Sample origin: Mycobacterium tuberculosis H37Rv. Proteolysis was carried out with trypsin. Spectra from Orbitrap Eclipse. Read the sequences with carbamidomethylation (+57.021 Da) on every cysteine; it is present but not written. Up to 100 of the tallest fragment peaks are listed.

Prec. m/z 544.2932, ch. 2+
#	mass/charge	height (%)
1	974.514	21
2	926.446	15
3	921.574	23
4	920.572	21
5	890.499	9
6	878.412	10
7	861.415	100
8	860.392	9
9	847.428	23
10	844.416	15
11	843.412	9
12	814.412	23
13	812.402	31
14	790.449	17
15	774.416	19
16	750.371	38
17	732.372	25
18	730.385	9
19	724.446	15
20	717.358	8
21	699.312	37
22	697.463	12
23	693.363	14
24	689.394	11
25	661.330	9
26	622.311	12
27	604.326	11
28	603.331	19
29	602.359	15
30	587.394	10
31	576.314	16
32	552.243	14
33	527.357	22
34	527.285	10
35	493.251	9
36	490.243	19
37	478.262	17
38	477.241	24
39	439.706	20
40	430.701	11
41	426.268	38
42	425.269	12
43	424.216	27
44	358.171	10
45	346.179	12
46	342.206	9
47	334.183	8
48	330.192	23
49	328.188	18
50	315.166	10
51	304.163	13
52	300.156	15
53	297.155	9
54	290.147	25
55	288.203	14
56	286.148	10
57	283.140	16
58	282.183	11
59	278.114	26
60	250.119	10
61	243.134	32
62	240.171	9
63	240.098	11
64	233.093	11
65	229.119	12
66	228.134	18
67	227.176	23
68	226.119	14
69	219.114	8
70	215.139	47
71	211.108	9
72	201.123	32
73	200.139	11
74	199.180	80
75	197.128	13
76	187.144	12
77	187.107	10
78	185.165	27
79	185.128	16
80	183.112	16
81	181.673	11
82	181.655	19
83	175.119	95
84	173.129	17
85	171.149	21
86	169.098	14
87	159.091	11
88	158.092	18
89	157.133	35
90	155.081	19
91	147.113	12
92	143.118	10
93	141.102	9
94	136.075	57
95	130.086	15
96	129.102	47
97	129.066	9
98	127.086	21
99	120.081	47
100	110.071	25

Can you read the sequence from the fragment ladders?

Precursor m/z 544.2932 at 2+ works out to 1086.572 Da neutral mass.

Reading the y ions from the C-terminus, with water plus a proton (19.018) as the start:
y1 175.119: +156.101 = R
y2 304.163: +129.044 = E
y3 490.243: +186.080 = W
y4 603.331: +113.088 = L/I
y5 732.372: +129.041 = E
y6 861.415: +129.043 = E
Beyond the last y ion, up to the whole peptide (MH+): 226.16 = maybe L/I + L/I

Putting the steps together: <226.16>EELWER. This is not a full sequence. L is written for L/I.

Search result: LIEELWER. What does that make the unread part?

226.16 Da is LI, whose residues add up to 226.168.
Calculated mass 1086.571 Da; observed 1086.572 Da.

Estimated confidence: 0.99
Fragment ions:
175.119  y1
304.163  y2
490.243  y3
603.331  y4
732.372  y5
861.415  y6
227.176  b2
158.092  y1-NH3
286.148  y2-H2O
843.412  y6-H2O
199.180  a2
159.091  Imm-W
Looks chimeric with: YNLFFDDR/2 at m/z 545.25, with b2 278.114, y2 290.147, y4 552.243, y5 699.312, y6 812.402, y7 926.446